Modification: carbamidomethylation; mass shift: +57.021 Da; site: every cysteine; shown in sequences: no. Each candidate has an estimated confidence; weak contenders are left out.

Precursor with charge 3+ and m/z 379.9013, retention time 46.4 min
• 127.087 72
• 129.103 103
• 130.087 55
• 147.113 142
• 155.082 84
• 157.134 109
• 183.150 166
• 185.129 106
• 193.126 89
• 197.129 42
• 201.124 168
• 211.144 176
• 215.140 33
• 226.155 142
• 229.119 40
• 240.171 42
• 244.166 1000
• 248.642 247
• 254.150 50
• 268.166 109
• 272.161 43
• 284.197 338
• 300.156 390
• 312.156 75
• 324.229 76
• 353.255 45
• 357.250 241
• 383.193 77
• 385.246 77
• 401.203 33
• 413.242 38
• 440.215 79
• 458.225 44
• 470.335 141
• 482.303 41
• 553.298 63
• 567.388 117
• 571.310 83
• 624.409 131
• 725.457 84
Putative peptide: LADLTGPIIPK
How sure: high, 99%
Next best: none
Elemental formula: C53H92N12O15
Share of listed intensity explained: 85%
Protein's organism: Homo sapiens
Ions assigned:
- internal GP-CO, 127.087
- y1-H2O, 129.103
- y1-NH3, 130.087
- y1, 147.113
- internal GP, 155.082
- a2, 157.134
- internal PI-CO, 183.150
- b2, 185.129
- internal LT-H2O, 197.129
- internal DL-CO, 201.124
- internal PI, 211.144
- internal LT, 215.140
- y2-H2O, 226.155
- internal DL, 229.119
- y2, 244.166
- internal GPI, 268.166
- a3, 272.161
- y5^2, 284.197
- b3, 300.156
- internal PII, 324.229
- y3, 357.250
- a4, 385.246
- internal ADLT, 401.203
- b4, 413.242
- y4, 470.335
- b6-H2O, 553.298
- y5, 567.388
- b6, 571.310
- y6, 624.409
- y7, 725.457

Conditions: The sample was taken from Homo sapiens. The protein sample was treated with trypsin for digestion. MS2 fragmentation method: HCD.